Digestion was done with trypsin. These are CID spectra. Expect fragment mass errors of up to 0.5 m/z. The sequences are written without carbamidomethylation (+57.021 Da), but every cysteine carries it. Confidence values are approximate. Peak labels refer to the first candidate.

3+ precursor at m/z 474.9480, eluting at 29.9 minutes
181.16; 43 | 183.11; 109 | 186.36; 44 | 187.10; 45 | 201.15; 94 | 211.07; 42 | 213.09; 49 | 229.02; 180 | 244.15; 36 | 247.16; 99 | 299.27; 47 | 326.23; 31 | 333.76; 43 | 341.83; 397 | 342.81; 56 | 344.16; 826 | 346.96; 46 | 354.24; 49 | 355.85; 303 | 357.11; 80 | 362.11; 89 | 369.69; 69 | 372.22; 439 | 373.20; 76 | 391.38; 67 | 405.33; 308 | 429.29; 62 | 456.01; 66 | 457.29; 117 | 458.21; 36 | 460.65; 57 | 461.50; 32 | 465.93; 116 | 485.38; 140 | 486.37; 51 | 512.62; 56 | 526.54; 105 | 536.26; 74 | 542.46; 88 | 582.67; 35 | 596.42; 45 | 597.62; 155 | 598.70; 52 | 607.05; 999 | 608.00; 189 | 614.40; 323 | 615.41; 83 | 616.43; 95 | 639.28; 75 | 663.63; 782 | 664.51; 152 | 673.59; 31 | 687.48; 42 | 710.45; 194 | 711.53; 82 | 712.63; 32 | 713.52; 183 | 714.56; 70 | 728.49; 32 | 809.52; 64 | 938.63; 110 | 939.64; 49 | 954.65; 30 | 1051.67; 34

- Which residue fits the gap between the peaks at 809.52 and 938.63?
  Peak-to-peak difference 129.11; matches glutamate (E), residue mass 129.04.

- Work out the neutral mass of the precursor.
  1421.822 Da; that is (m/z − 1.00728) times 3.

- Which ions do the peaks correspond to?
  211.07 [b2] | 354.24 [y4-H2O] | 355.85 [b6^2+] | 357.11 [y7^2+] | 362.11 [y10^3+] | 372.22 [y4] | 373.20 [y4 13C] | 405.33 [b7^2+] | 485.38 [y5] | 486.37 [y5 13C] | 526.54 [b9^2+] | 542.46 [y10^2+] | 596.42 [y6-H2O] | 607.05 [y11^2+] | 614.40 [y6] | 615.41 [y6 13C] | 663.63 [y12^2+] | 710.45 [b6] | 711.53 [b6 13C] | 713.52 [y7] | 714.56 [y7 13C] | 809.52 [b7] | 938.63 [b8] | 939.64 [b8 13C] | 1051.67 [b9]

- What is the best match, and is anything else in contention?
  PLERTIVEIPAGK
Confidence: 99%
Close rivals: none found

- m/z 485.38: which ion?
  The peak at m/z 485.38 comes from y5, that is, the last 5 residues (IPAGK), charge 1+.

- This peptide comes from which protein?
  ADP-ribose pyrophosphatase (nudF, P54570), residues 66 to 78.

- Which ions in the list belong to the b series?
  b2, b6, b7, b8 and b9.